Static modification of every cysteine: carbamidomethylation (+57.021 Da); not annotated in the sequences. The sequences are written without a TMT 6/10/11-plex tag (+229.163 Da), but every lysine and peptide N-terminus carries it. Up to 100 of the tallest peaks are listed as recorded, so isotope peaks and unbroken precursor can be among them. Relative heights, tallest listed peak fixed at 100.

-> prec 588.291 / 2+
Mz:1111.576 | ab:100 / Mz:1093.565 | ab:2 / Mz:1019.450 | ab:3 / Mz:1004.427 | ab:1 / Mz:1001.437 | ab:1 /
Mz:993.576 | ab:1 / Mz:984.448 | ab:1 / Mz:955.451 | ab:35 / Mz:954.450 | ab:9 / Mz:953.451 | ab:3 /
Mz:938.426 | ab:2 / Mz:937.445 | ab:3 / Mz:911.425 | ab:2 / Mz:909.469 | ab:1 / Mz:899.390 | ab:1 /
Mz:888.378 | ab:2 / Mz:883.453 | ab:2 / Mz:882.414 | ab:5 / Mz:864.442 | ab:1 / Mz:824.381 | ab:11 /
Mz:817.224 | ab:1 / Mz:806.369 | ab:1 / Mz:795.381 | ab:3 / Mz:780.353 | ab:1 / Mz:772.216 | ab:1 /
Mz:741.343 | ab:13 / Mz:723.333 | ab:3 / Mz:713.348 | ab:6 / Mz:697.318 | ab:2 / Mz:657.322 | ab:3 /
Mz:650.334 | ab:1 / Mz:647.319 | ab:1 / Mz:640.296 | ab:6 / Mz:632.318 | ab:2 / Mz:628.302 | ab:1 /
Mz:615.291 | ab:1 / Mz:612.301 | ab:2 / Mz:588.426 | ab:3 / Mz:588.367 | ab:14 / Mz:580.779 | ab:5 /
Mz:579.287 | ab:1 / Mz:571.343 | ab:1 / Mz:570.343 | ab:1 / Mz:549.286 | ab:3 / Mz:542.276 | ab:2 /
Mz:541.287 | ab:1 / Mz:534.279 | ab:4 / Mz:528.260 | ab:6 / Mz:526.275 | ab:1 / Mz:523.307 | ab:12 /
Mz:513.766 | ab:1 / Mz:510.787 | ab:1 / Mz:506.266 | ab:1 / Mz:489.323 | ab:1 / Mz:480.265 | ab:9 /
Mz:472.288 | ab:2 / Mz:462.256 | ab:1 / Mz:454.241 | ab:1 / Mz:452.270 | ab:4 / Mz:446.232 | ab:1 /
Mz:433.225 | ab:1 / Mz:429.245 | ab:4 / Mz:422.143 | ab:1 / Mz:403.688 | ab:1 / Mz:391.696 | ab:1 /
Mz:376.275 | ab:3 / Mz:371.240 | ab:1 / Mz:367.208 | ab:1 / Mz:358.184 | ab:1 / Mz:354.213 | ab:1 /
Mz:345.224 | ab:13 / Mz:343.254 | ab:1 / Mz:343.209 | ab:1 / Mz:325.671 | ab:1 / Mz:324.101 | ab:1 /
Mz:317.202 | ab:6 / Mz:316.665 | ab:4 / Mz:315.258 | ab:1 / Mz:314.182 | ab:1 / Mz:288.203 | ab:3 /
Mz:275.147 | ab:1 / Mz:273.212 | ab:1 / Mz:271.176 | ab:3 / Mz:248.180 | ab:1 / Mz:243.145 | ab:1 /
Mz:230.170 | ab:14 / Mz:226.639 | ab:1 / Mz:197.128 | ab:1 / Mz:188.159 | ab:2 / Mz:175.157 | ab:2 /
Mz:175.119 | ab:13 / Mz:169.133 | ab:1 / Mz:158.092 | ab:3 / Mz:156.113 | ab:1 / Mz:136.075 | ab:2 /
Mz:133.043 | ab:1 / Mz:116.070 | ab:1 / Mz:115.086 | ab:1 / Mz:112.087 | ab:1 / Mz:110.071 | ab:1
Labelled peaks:
175.12: y1 +R
288.20: y2 +I
317.20: b1 +S
480.27: b2 +Y
640.30: b3 +C
741.34: b4 +T
888.38: b5 +M(+15.99)
158.09: y1-NH3
271.18: y2-NH3
371.24: y3-CH4SO
472.29: y4-CH4SO
632.32: y5-CH4SO
795.38: y6-CH4SO
462.26: b2-H2O
723.33: b4-H2O
824.38: b5-CH4SO
452.27: a2
612.30: a3
713.35: a4
579.29: p-H2O²⁺
112.09: Imm-R-NH3
133.04: Imm-C(cam)
136.08: Imm-Y
230.17: tag ion
Leading candidate: SYCTM(+15.99)IR
Conf.: very strong, 99%
Modified residues: oxidation on M5
Elemental formula: C46[13C]4H83N12[15N]O15S2
Theoretical neutral mass: 1174.5678 Da
Matched intensity: 28%
Cleavages seen: 6 of 6
Source protein: Small ribosomal subunit protein mS39 (Ptcd3, Q14C51)
Location: 257-263
Neutral mass: 1174.567 Da
Order taken from the database: none

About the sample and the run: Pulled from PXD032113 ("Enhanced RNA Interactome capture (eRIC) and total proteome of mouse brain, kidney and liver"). Sample: Mus musculus. Conditions of this sample: strain: C57BL/6J; genotype: wild type. The proteins had been digested by trypsin. The peptides were measured on Orbitrap Fusion Lumos.